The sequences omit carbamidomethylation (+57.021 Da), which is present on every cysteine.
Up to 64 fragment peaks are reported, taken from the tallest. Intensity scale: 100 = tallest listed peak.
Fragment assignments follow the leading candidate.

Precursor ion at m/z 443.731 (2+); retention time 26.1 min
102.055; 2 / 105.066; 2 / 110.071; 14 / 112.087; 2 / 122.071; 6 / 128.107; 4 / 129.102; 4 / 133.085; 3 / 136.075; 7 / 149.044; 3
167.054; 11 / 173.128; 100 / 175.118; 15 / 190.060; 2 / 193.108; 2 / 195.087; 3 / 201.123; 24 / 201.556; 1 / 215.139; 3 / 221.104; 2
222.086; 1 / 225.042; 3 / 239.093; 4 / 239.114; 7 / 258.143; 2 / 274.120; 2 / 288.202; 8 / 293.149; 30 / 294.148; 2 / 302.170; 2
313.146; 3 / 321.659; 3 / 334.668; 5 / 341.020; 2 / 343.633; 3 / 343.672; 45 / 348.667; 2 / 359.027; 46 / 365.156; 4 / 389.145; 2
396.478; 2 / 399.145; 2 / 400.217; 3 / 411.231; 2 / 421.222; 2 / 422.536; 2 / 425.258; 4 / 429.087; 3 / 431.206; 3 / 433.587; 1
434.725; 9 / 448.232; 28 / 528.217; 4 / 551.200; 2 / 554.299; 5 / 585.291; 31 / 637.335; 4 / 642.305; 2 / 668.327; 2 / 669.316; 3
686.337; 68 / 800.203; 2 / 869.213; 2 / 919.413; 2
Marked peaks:
y1 +R 175.118
y2 +L 288.202
y3 +C 448.232
y4 +H 585.291
y4++ 293.149
y5 +T 686.337
y5++ 343.672
y6++ +I 400.217
b2 +SI 201.123
b3 +T 302.170
y3-NH3 431.206
y5-H2O 668.327
y5-NH3 669.316
y5-H2O++ 334.668
b4-H2O 421.222
a2 173.128
precursor-H2O++ 434.725
int(IT) 215.139
int(TH-H2O) 221.104
int(TH) 239.114
int(CL) 274.120
int(THC) 399.145
immonium H 110.071
immonium R-NH3 112.087
Proposed peptide: SITHCLR - 99%
Modified residues: only the fixed ones | Elemental formula: C36H63N13O11S | Theoretical neutral mass: 885.4491 Da | Bond coverage: 6 of 6 | Termini: one end was not made by the enzyme | Order taken from the database: none

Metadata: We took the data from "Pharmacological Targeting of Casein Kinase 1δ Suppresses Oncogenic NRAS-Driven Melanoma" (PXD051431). Taxon: Homo sapiens. Sample details: material: cells; treatment: bait: FLAG-S-USP46; extract: tandem affinity purification (anti-FLAG then S-protein). The peptides result from digestion with trypsin. How were the spectra acquired? On Q Exactive, using HCD.